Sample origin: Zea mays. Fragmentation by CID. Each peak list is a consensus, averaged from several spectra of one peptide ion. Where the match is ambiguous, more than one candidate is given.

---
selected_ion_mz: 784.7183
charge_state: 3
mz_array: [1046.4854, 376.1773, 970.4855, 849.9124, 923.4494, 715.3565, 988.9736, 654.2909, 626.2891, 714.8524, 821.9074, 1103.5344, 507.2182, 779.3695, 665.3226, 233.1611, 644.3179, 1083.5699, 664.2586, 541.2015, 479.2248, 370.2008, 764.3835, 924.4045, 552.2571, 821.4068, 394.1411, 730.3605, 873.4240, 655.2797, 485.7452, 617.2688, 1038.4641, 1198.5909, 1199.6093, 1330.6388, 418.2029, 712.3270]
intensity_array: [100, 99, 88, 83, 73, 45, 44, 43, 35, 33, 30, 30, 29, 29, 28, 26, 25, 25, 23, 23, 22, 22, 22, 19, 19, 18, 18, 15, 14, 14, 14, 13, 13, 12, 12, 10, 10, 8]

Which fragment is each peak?
552.2571 y4+; 873.4240 y7+ +HAL; 970.4855 y8+ +P; 485.7452 y8++; 1083.5699 y9+ +I; 1198.5909 y10+ +D; 665.3226 y11++ +M; 714.8524 y12++ +V; 764.3835 y13++ +V; 821.4068 y14++ +N; 849.9124 y15++ +G; 923.4494 y16++ +F; 988.9736 y17++ +M; 1046.4854 y18++ +D; 376.1773 b3+ +FLD; 507.2182 b4+ +M; 654.2909 b5+ +F; 924.4045 b8+ +GNV; 233.1611 a2+; 479.2248 a4+; 626.2891 a5+; 370.2008 internal-GNVV; 394.1411 internal-DMF; 418.2029 internal-FGNV; 715.3565 y12++ isotope; 821.9074 y14++ isotope; 1199.6093 y10+ isotope

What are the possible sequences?
FLDMFGNVVMDIPHALFEEK, very high, 99%

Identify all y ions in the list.
y4, y7, y8, y9, y10, y11, y12, y13, y14, y15, y16, y17 and y18.